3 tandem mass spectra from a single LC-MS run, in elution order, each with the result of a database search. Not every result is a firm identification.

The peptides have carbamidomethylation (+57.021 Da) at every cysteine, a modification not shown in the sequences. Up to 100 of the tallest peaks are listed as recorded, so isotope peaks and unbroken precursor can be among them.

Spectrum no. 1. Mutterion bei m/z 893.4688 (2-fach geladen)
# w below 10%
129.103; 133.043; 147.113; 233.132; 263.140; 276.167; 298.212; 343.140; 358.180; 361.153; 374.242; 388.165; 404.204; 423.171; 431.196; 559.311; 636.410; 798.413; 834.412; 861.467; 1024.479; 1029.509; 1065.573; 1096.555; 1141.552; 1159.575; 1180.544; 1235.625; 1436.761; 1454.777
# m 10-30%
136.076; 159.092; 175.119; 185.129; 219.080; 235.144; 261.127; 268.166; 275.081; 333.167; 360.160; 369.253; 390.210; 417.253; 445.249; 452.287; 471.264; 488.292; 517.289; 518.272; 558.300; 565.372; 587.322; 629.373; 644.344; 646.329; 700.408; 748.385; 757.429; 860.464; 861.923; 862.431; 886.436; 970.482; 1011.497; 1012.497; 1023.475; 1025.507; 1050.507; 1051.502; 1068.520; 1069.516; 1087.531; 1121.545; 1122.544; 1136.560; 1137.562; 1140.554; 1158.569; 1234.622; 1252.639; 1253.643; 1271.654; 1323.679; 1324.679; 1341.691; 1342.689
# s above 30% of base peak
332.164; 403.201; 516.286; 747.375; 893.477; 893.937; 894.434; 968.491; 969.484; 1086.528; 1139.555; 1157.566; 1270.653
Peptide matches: no peptide assigned
Some peaks fit a peptide that may have been co-isolated: VYCNILENNEYAGVK/2 at m/z 893.43, with y(1) 147.113, b(2) 263.140, y(4) 374.242, b(3) 423.171, y(8) 894.434, y(9) 1023.475, y(10) 1136.560

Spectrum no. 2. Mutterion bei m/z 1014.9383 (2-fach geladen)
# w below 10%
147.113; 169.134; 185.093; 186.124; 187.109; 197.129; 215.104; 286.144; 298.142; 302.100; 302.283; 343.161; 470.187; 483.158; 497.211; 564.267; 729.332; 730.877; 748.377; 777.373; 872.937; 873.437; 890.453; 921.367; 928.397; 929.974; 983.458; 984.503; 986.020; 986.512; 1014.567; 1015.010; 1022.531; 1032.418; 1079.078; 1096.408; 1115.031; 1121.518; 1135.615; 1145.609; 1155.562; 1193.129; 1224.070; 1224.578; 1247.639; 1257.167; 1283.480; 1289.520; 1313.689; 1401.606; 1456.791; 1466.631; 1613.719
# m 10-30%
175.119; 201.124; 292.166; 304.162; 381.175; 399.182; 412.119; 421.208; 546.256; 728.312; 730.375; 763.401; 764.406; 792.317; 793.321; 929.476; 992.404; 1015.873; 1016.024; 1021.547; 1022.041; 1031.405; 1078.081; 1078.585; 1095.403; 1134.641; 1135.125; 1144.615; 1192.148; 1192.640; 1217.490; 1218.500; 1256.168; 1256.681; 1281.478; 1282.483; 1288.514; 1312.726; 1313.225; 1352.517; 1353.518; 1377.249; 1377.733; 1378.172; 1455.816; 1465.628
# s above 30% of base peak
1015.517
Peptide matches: not identified

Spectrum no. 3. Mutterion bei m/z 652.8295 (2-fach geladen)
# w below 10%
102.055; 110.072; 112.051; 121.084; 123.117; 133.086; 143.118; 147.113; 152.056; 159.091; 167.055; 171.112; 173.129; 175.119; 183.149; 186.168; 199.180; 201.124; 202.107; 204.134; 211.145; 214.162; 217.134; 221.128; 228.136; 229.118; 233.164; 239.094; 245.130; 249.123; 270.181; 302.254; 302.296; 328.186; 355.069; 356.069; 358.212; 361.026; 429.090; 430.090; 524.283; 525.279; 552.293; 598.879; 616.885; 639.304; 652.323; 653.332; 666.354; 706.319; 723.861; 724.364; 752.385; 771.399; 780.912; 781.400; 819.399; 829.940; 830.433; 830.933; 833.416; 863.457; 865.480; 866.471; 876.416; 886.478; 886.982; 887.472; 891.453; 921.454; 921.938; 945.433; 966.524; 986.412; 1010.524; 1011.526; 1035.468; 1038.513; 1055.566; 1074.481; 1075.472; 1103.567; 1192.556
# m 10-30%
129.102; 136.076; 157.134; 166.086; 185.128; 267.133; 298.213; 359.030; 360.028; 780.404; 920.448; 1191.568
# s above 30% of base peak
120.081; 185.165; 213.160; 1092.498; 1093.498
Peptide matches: unassigned

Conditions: In terms of species, the sample is from Ectocarpus siliculosus. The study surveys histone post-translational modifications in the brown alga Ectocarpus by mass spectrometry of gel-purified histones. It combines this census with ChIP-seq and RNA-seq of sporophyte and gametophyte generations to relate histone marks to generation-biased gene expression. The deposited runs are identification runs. Conditions of this sample: strain: Ec32; material: histones from isolated nuclei; extract: acid-extracted histones, SDS-PAGE gel band, protease digest. The proteins were cleaved with trypsin. Instrument used: Q Exactive HF-X. Fragmentation used: HCD.